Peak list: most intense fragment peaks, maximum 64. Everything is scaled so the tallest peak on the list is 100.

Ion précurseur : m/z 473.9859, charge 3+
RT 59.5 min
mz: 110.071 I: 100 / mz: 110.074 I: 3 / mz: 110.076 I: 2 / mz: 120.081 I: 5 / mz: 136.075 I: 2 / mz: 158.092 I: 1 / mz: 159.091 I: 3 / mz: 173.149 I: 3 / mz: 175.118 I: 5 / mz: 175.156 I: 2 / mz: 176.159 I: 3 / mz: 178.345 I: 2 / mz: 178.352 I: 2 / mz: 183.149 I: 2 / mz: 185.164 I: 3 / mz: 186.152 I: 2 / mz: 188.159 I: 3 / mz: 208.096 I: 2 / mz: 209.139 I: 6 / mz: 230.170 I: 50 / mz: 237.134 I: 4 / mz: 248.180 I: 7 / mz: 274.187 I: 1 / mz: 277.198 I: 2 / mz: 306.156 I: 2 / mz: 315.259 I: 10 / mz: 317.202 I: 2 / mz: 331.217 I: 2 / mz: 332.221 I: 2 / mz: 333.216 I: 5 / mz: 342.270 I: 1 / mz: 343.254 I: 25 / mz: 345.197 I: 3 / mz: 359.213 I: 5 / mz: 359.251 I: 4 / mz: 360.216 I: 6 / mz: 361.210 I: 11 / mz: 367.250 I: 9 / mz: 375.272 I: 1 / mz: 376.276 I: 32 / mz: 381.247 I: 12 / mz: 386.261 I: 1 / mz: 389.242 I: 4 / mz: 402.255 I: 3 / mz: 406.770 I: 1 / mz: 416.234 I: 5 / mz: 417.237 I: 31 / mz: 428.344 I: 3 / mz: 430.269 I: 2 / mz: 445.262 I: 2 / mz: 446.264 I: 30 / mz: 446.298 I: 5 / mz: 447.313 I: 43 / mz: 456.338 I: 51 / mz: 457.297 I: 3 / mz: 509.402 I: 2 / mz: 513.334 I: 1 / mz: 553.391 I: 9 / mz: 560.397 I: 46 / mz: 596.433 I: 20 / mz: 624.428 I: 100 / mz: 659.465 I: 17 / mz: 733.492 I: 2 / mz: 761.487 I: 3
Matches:
1) [+229.1629]-IIPAHVIAK[+229.1629] (99%)
PTMs: a TMT 6/10/11-plex tag on the N-terminus and a TMT 6/10/11-plex tag on K9
Theoretical neutral mass: 1418.9379 Da
Precursor mass error: -1.4 ppm
Explained intensity: 74%
Bond coverage: 8 of 8
Order not shown by the fragments: none
Peaks accounted for:
* 110.071 = H immonium
* 209.139 = HV-CO internal
* 230.170 = intact tag
* 237.134 = HV internal
* 306.156 = PAH internal
* 315.259 = a1+
* 343.254 = b1+
* 359.251 = y1-NH3+
* 376.276 = y1+
* 381.247 = b5++
* 428.344 = a2+
* 447.313 = y2+
* 456.338 = b2+
* 553.391 = b3+
* 560.397 = y3+
* 596.433 = a4+
* 624.428 = b4+
* 659.465 = y4+
* 733.492 = a5+
* 761.487 = b5+

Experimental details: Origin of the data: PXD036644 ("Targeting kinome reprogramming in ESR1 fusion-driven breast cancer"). Species in the dataset: Homo sapiens and Mus musculus. Sample details: material: patient-derived xenograft tumor; clinical group: ER-positive breast cancer; fraction: 04. Digestion was done with trypsin. Fragmentation by HCD; spectra measured on LTQ Orbitrap.